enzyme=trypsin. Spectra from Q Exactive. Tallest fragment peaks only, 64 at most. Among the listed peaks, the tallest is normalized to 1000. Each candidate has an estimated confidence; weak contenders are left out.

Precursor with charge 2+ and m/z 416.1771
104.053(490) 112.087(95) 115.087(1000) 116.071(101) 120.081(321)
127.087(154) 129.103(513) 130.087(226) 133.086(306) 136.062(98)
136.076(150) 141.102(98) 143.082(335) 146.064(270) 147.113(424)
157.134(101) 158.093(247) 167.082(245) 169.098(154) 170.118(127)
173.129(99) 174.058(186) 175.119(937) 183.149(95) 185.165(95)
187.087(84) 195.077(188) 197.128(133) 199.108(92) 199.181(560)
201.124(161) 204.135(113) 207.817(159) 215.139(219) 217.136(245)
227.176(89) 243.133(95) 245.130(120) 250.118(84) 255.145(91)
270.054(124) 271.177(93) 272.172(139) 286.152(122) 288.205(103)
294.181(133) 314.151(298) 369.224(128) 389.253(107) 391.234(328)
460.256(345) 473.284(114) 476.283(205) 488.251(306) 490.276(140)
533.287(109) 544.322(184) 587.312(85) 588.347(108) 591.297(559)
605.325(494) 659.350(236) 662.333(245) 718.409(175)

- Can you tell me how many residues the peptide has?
  Residues: 7.

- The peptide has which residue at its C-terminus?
  That is lysine (K).

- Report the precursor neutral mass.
  830.340 Da, i.e. (m/z − 1.00728) × 2.

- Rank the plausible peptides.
  AAMS(ph)PFK
Reliability: 99%

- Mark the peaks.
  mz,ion
115.087,a2
591.297,y5-98
129.103,y1-18
104.053,imm M
147.113,y1
460.256,y4-98
143.082,b2
391.234,y3
120.081,imm F
662.333,y6-98
130.087,y1-17
294.181,y2

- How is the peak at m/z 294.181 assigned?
  m/z 294.181 is identified as y2, representing the last 2 residues (FK), charge 1+.

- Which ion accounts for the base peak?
  m/z 115.087 corresponds to a2, i.e. the first 2 residues (AA), charge 1+, minus CO.

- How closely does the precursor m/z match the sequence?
  Error -0.2 ppm vs. calculated m/z 416.1772.